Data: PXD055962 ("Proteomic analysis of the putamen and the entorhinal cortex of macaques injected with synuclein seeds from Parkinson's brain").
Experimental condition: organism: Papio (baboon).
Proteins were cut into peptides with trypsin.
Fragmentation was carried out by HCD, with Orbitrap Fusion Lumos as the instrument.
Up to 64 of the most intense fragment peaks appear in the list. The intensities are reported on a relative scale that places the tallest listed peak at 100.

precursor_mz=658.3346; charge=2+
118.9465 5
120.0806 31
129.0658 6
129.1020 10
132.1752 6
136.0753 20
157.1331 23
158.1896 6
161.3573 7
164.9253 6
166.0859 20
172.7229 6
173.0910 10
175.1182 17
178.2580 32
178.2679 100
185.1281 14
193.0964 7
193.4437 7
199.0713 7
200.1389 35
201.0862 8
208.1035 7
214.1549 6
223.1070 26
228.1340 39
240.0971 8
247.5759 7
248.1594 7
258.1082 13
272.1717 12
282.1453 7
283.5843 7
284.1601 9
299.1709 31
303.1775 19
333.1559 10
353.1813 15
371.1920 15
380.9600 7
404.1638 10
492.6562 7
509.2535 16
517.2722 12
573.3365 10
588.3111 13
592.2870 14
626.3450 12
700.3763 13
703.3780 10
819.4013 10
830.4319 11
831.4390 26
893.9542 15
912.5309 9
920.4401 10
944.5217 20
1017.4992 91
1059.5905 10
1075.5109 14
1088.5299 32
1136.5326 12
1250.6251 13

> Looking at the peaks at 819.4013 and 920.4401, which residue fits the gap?
That is a gap of 101.0388, so it matches threonine (T) (residue mass 101.0477).

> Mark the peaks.
y(1) 175.1182, y(6) 819.4013, y(7) 920.4401, y(8) 1017.4992, y(8) 2+ 509.2535, y(9) 1088.5299, b(2) 228.1340, b(3) 299.1709, b(3)-NH3 282.1453, a(2) 200.1389

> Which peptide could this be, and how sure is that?
NLAPTWEELSR, almost certain

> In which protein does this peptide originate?
Thioredoxin domain-containing protein 5 (TXNDC5, A0A096NKU2, Papio anubis), residues 354 to 364.

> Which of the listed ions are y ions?
y1, y6, y7, y8 and y9.

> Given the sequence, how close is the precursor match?
The calculated value is m/z 658.3357, and the resulting error is -1.6 ppm.

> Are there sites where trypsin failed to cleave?
The peptide contains none.